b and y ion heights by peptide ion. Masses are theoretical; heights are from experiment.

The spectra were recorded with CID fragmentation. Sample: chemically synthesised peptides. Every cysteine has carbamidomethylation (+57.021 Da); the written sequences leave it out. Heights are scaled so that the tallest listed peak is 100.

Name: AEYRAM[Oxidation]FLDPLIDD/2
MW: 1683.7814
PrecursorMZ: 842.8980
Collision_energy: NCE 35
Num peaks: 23
362.16 2 y3
520.25 5 b4
557.26 2 b9(2+)
572.29 68 y5
591.29 5 b5
605.78 3 b10(2+)
662.32 6 b11(2+)
687.32 36 y6
718.87 2 b12(2+)
738.32 18 b6
742.86 7 y12(2+)
776.38 12 b13(2+)
800.40 7 y7
807.38 2 y13(2+)
885.39 8 b7
947.47 11 y8
998.48 51 b8
1094.51 2 y9
1113.50 100 b9
1165.54 5 y10
1210.56 1 b10
1321.65 2 y11
1323.64 10 b11

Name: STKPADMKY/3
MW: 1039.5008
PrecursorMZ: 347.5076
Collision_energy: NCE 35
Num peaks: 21
155.59 1 y2(2+)
182.08 16 y1
189.09 16 b2
221.11 3 y3(2+)
243.14 5 b5(2+)
278.63 10 y4(2+)
300.65 13 b6(2+)
310.18 8 y2
314.14 2 y5(2+)
317.18 2 b3
362.67 3 y6(2+)
366.17 2 b7(2+)
414.23 2 b4
426.72 100 y7(2+)
430.22 6 b8(2+)
441.22 23 y3
477.24 45 y8(2+)
485.27 4 b5
556.24 13 y4
600.30 3 b6
724.33 8 y6

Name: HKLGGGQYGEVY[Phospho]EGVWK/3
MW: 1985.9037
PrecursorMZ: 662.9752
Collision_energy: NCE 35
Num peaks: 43
245.14 1 y4(2+)
247.15 2 b5(2+)
266.16 6 b2
275.66 2 b6(2+)
309.67 1 y5(2+)
333.19 29 y2
339.69 3 b7(2+)
379.25 4 b3
421.22 25 b8(2+)
431.18 3 y6(2+)
432.26 6 y3
436.27 4 b4
449.73 16 b9(2+)
480.71 33 y7(2+)
489.28 22 y4
493.29 4 b5
514.25 65 b10(2+)
545.24 7 y8(2+)
550.31 18 b6
563.79 46 b11(2+)
573.75 12 y9(2+)
618.32 30 y5
655.28 29 y10(2+)
678.37 29 b7
685.30 16 b12(2+)
719.31 2 y11(2+)
747.82 2 y12(2+)
749.82 20 b13(2+)
776.33 6 y13(2+)
778.33 16 b14(2+)
804.84 8 y14(2+)
827.87 45 b15(2+)
841.43 18 b8
861.35 100 y6
898.45 15 b9
920.91 22 b16(2+)
925.43 9 y16(2+)
960.42 56 y7
1027.50 10 b10
1089.47 2 y8
1126.56 3 b11
1146.49 32 y9
1309.55 6 y10

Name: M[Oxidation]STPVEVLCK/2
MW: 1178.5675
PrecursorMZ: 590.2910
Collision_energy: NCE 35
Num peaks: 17
235.07 26 b2
307.14 7 y2
336.12 10 b3
420.23 18 y3
422.73 9 y7(2+)
473.26 8 y8(2+)
519.30 11 y4
532.24 4 b5
648.34 11 y5
661.29 2 b6
747.41 3 y6
760.35 5 b7
844.46 100 y7
873.44 2 b8
945.51 14 y8
1032.54 2 y9
1033.47 4 b9

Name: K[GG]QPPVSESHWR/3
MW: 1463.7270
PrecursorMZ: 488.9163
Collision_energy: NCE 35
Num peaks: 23
175.12 1 y1
186.11 1 b2(2+)
249.63 5 y3(2+)
283.16 2 b4(2+)
293.15 5 y4(2+)
357.67 1 y5(2+)
361.20 6 y2
371.20 12 b2
376.21 1 b6(2+)
401.19 5 y6(2+)
450.72 17 y7(2+)
468.26 4 b3
498.26 4 y3
499.25 5 y8(2+)
547.77 100 y9(2+)
552.78 2 b9(2+)
565.31 2 b4
585.29 7 y4
611.80 1 y10(2+)
645.81 2 b10(2+)
664.38 3 b5
714.33 2 y5
801.36 5 y6

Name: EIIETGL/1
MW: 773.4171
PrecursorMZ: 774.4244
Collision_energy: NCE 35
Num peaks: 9
243.13 14 b2
290.17 10 y3
356.22 15 b3
419.21 36 y4
485.26 58 b4
532.30 42 y5
586.31 100 b5
643.33 65 b6
645.38 2 y6

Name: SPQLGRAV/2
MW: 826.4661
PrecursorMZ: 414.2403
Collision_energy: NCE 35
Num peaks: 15
185.09 13 b2
189.12 5 y2
313.15 100 b3
320.18 4 b6(2+)
322.20 21 y6(2+)
345.22 4 y3
355.70 18 b7(2+)
370.72 66 y7(2+)
402.25 85 y4
426.23 20 b4
483.26 2 b5
515.33 55 y5
639.36 4 b6
643.39 33 y6
710.39 4 b7

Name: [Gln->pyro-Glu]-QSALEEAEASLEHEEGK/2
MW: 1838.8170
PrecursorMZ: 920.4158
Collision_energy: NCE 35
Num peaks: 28
333.18 5 y3
383.19 22 b4
462.22 11 y4
500.24 2 y9(2+)
512.24 27 b5
564.76 2 y10(2+)
599.28 43 y5
600.28 13 y11(2+)
641.28 35 b6
664.80 15 y12(2+)
712.31 29 b7
728.32 32 y6
729.32 27 y13(2+)
785.87 13 y14(2+)
821.38 9 y15(2+)
841.36 58 b8
928.44 45 y8
999.43 100 b10
1112.51 1 b11
1128.52 60 y10
1199.55 73 y11
1241.55 2 b12
1328.60 44 y12
1378.61 12 b13
1457.64 15 y13
1507.65 14 b14
1636.70 22 b15
1693.72 5 b16

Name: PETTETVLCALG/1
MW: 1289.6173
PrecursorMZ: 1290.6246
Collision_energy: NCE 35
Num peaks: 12
558.24 7 b5
632.34 1 y6
659.29 5 b6
733.39 2 y7
758.36 10 b7
862.43 1 y8
871.44 20 b8
1031.47 16 b9
1064.53 2 y10
1102.51 48 b10
1193.57 1 y11
1215.59 100 b11

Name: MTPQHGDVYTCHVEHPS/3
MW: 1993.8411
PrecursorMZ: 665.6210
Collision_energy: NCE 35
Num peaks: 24
203.10 13 y2
233.10 3 b2
353.17 3 y6(2+)
469.20 6 y4
483.71 6 y8(2+)
565.24 6 y9(2+)
565.75 3 b10(2+)
568.27 6 y5
595.27 3 b5
614.77 23 y10(2+)
700.80 23 y12(2+)
705.33 13 y6
714.30 3 b12(2+)
767.31 13 b7
769.33 45 y13(2+)
828.35 10 b14(2+)
833.36 10 y14(2+)
865.36 6 y7
866.38 6 b8
881.88 100 y15(2+)
896.88 55 b15(2+)
932.41 6 y16(2+)
966.41 6 y8
1129.47 3 y9

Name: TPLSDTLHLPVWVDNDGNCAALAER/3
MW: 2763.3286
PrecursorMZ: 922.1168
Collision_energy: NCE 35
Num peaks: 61
304.16 15 y2
312.19 6 b3
315.68 2 y6(2+)
375.20 48 y3
395.70 4 y7(2+)
399.22 4 b4
433.22 4 b8(2+)
452.72 4 y8(2+)
481.23 2 y9(2+)
488.28 48 y4
489.77 4 b9(2+)
514.25 12 b5
538.29 8 b10(2+)
559.32 40 y5
587.83 19 b11(2+)
595.76 8 y11(2+)
615.30 8 b6
630.36 60 y6
653.28 10 y12(2+)
680.87 60 b12(2+)
702.81 10 y13(2+)
728.38 10 b7
730.40 67 b13(2+)
787.91 50 b14(2+)
790.39 65 y7
795.85 58 y14(2+)
844.94 31 b15(2+)
845.39 37 y15(2+)
865.44 25 b8
893.91 67 y16(2+)
902.45 81 b16(2+)
904.43 44 y8
930.96 12 b17(2+)
950.45 21 y17(2+)
961.45 100 y9
978.53 73 b9
987.98 100 b18(2+)
1018.98 15 y18(2+)
1068.00 29 b19(2+)
1075.58 12 b10
1076.48 50 y10
1103.52 27 b20(2+)
1126.05 13 y20(2+)
1139.03 25 b21(2+)
1174.65 88 b11
1183.56 21 y21(2+)
1190.52 56 y11
1195.58 92 b22(2+)
1227.08 44 y22(2+)
1231.09 52 b23(2+)
1283.62 19 y23(2+)
1295.62 35 b24(2+)
1305.55 90 y12
1332.15 6 y24(2+)
1360.73 33 b12
1404.62 29 y13
1459.79 15 b13
1574.82 8 b14
1590.70 10 y14
1689.76 2 y15
1786.82 4 y16

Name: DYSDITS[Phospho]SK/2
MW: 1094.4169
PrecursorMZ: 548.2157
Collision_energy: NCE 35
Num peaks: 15
234.14 3 y2
251.60 60 y4(2+)
279.10 32 b2
366.13 9 b3
401.14 17 y3
409.17 2 y7(2+)
481.16 18 b4
490.70 80 y8(2+)
502.19 22 y4
594.24 10 b5
615.27 5 y5
695.29 9 b6
730.30 18 y6
817.33 100 y7
949.32 1 b8

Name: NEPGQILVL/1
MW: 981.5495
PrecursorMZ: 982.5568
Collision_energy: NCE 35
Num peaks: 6
526.23 3 b5
639.31 18 b6
739.47 100 y7
752.39 29 b7
851.46 94 b8
868.51 2 y8

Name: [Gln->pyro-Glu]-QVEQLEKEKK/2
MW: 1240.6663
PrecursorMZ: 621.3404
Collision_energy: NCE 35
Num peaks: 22
211.11 8 b2
275.21 19 y2
340.15 22 b3
387.74 8 y6(2+)
404.25 15 y3
419.72 2 b7(2+)
451.77 17 y7(2+)
468.21 52 b4
484.24 1 b8(2+)
516.29 16 y8(2+)
532.35 100 y4
548.29 8 b9(2+)
565.82 2 y9(2+)
581.29 41 b5
661.39 37 y5
710.34 16 b6
774.47 39 y6
838.43 3 b7
902.53 6 y7
967.47 65 b8
1031.57 2 y8
1095.57 100 b9